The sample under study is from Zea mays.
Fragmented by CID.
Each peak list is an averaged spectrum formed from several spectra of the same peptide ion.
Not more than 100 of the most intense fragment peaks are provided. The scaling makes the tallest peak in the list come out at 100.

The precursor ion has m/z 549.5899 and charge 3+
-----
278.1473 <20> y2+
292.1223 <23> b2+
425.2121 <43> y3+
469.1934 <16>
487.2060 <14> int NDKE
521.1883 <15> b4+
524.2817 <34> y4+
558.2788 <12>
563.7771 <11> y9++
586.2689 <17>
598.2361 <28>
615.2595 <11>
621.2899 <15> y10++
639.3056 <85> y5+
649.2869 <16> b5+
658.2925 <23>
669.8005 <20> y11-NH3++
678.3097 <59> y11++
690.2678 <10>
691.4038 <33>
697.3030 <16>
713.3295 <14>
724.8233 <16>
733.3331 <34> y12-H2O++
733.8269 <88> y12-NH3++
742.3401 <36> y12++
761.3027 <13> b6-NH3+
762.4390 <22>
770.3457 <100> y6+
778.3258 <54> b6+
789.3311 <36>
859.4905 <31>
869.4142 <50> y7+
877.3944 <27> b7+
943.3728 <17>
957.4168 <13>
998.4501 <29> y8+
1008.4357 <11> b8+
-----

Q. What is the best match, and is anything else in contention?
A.
- YQNDKEVMDVFMK (99%)

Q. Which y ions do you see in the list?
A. y2, y3, y4, y5, y6, y7, y8, y9, y10, y11 and y12.

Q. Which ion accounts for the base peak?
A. The peak at m/z 770.3457 comes from y6+, that is, the last 6 residues (MDVFMK), charge 1+.

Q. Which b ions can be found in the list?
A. b2, b4, b5, b6, b7 and b8.

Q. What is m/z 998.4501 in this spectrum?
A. The signal at m/z 998.4501 is annotated y8+: the last 8 residues (EVMDVFMK), charge 1+.